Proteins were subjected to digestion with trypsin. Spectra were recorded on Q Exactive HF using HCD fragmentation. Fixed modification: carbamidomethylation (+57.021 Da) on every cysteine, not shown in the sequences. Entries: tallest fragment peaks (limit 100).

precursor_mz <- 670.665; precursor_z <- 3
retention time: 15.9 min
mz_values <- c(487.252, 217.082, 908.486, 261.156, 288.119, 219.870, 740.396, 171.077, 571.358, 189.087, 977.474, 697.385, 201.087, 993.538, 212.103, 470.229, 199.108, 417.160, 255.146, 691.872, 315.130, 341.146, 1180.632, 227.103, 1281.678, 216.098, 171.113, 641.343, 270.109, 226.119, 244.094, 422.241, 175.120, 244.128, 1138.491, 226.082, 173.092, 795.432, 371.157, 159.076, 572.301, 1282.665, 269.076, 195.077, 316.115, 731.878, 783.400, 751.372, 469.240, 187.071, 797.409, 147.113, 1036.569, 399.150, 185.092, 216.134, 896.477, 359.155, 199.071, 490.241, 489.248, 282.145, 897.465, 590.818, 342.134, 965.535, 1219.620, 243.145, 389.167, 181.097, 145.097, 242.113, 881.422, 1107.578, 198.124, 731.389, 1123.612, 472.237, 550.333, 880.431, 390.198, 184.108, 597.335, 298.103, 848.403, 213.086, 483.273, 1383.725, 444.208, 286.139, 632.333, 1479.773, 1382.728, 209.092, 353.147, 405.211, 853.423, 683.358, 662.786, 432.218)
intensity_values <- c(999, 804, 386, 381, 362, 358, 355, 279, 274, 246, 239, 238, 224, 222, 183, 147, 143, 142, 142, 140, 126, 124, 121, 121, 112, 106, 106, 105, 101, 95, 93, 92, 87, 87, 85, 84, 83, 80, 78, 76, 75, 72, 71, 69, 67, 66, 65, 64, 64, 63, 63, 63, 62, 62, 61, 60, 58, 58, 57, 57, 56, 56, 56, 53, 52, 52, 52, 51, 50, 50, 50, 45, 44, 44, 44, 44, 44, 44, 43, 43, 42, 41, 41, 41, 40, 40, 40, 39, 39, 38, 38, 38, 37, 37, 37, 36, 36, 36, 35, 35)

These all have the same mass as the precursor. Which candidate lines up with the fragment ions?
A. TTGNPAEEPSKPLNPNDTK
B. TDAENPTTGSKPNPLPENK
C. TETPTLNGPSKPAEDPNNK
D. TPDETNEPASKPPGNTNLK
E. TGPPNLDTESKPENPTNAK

Answer: B

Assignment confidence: 99%
What each peak is: 487.252 (y4+); 217.082 (b2+); 908.486 (y8+); 261.156 (y2+); 288.119 (b3+); 740.396 (y14++); 189.087 (a2+); 697.385 (y6+); 201.087 (internal AE); 212.103 (internal NP); 470.229 (y4-NH3+); 199.108 (internal PT); 417.160 (b4+); 691.872 (y13++); 315.130 (internal AEN); 341.146 (internal ENP); 1180.632 (y11+); 227.103 (internal PE); 1281.678 (y12+); 216.098 (internal EN-CO); 171.113 (internal PT-CO); 641.343 (y12++); 270.109 (b3-H2O+); 244.094 (internal EN); 422.241 (internal PNPL); 244.128 (y4++); 226.082 (internal EN-H2O); 173.092 (internal AE-CO); 159.076 (internal TG); 572.301 (internal PTTGSK); 316.115 (internal DAE); 731.878 (y14-NH3++); 469.240 (y4-H2O+); 187.071 (internal DA); 797.409 (y15++); 147.113 (y1+); 1036.569 (y9+); 399.150 (b4-H2O+); 216.134 (internal SK); 199.071 (b2-H2O+); 897.465 (y17++); 590.818 (y11++); 243.145 (y2-H2O+); 389.167 (a4+); 181.097 (internal PT-H2O); 198.124 (internal SK-H2O); 731.389 (y14-H2O++); 1123.612 (y10+); 390.198 (y3+); 184.108 (internal NP-CO); 298.103 (internal DAE-H2O); 1383.725 (y13+ isotope); 444.208 (internal PTTGS); 632.333 (y12-H2O++); 1479.773 (y14+); 1382.728 (y13+); 209.092 (internal PE-H2O); 853.423 (y16-NH3++); 683.358 (y13-NH3++)